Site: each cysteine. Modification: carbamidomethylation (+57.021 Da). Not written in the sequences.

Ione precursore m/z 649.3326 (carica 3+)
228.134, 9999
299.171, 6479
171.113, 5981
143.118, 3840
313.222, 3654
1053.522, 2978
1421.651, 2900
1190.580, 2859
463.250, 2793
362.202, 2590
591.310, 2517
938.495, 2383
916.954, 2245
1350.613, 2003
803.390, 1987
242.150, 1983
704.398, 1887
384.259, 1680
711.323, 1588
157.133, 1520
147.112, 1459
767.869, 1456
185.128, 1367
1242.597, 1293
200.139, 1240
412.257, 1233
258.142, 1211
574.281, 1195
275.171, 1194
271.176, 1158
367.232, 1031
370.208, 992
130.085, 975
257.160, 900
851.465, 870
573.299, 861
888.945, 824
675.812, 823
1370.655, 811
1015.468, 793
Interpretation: IGGLAIACHDSFIQTSQK
Posterior probability: 0.99
Modifications: only the fixed ones | Chemical formula: C84H136N24O27S | Calculated monoisotopic mass: 1944.9727 Da | Precursor error: +1.7 ppm | Intensity explained: 89% | Backbone bonds with an ion: 17 of 17 | Neutral mass: 1944.976 Da | Termini: one end was not made by the enzyme
Identified fragments: [(130.085, "y1-NH3"), (143.118, "a2"), (147.112, "y1"), (157.133, "LA-CO internal"), (171.113, "b2"), (185.128, "LA internal"), (200.139, "a3"), (228.134, "b3"), (242.150, "IQ internal"), (257.160, "y2-H2O"), (258.142, "y2-NH3"), (275.171, "y2"), (299.171, "GGLA internal"), (362.202, "y3"), (384.259, "a5"), (412.257, "b5"), (463.250, "y4"), (573.299, "y5-H2O"), (574.281, "y5-NH3"), (591.310, "y5"), (675.812, "y11++"), (704.398, "y6"), (711.323, "y12++"), (767.869, "y13++"), (803.390, "y14++"), (851.465, "y7"), (916.954, "y17++"), (938.495, "y8"), (1053.522, "y9"), (1190.580, "y10"), (1242.597, "b12"), (1350.613, "y11"), (1421.651, "y12")]

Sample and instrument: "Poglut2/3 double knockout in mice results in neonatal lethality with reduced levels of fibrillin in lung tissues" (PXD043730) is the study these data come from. The sample under study is from Mus musculus. The peptides come from proteins digested with trypsin. Setup: Q Exactive, HCD.